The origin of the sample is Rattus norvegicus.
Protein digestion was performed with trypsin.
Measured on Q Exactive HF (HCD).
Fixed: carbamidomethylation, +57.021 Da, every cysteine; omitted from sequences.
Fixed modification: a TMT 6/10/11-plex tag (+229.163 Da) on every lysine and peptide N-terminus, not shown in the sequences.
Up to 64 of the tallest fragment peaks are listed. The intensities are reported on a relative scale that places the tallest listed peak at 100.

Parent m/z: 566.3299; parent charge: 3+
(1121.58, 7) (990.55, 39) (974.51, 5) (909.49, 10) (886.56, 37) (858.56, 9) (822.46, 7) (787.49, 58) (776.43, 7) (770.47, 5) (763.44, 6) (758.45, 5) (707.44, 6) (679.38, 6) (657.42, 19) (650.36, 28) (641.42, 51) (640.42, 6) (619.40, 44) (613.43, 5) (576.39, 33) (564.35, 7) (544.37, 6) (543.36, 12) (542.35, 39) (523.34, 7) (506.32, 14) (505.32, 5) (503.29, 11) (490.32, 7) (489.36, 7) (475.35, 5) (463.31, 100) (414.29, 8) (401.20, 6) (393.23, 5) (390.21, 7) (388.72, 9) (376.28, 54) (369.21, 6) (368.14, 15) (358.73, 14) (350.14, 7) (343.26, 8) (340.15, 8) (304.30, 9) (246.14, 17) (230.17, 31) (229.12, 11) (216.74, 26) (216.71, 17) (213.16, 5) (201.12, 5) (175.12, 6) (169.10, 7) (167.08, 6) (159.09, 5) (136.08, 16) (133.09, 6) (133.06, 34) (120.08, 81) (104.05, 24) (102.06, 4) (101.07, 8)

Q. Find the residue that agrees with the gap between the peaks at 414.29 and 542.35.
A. A gap of 128.06 fits glutamine (Q), residue mass 128.06.

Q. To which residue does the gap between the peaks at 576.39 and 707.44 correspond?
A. gap=131.05; residue=methionine (M); residue mass=131.04

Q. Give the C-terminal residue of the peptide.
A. K = lysine.

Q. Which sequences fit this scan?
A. LAQVFSDMISK
Chance of being right: 99%
Not ruled out: none

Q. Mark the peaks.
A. 101.07 Imm-Q, 104.05 Imm-M, 120.08 Imm-F, 201.12 int(IS), 230.17 intact tag, 343.26 b1, 350.14 int(FSD), 376.28 y1, 414.29 b2, 463.31 y2, 542.35 b3, 576.39 y3, 613.43 a4, 641.42 b4, 707.44 y4, 822.46 y5, 909.49 y6, 990.55 b7, 1121.58 b8

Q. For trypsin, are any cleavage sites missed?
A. It has none.